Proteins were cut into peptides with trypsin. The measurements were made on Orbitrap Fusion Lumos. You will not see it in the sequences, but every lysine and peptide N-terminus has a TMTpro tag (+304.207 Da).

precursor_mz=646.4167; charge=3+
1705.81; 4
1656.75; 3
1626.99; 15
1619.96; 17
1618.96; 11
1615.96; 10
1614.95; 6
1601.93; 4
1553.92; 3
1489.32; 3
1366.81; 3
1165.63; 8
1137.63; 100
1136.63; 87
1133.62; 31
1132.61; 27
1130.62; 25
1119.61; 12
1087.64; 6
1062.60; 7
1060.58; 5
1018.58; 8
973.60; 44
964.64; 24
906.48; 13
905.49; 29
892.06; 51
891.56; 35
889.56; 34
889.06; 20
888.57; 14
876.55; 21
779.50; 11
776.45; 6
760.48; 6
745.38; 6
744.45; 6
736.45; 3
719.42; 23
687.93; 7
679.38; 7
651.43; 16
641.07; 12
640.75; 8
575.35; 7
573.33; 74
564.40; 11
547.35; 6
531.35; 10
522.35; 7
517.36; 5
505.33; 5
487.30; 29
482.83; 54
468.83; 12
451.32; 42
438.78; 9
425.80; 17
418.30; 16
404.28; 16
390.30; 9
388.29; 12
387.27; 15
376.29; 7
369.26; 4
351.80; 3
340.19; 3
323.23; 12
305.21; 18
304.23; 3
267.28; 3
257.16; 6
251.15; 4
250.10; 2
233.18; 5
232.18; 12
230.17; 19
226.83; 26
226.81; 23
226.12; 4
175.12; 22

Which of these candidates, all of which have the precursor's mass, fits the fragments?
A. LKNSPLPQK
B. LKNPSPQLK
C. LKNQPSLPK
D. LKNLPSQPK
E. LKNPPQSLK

Choice E, LKNPPQSLK. How many b and y ions does each candidate match? 9 for A, 13 for B, 9 for C, 9 for D and 15 for E.

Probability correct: 99%
Fragment annotation: 482.83 -> b3^2+, 973.60 -> y6, 451.32 -> y1, 487.30 -> y6^2+, 964.64 -> b3, 876.55 -> y5, 305.21 -> tag ion, 425.80 -> b2^2+, 651.43 -> y3, 418.30 -> b1, 641.07 -> p-NH3^3+ iso1, 564.40 -> y2, 779.50 -> y4, 531.35 -> b4^2+, 390.30 -> a1, 438.78 -> y5^2+, 640.75 -> p-NH3^3+, 522.35 -> b4-H2O^2+, 760.48 -> y8^2+, 1087.64 -> y7
Apparently also in the isolation window: VTVDGEIVR [z=2] - 175.12 -> y1, 387.27 -> y3, 505.33 -> b2, 573.33 -> y5, 719.42 -> b4, 776.45 -> b5, 905.49 -> b6, 1018.58 -> b7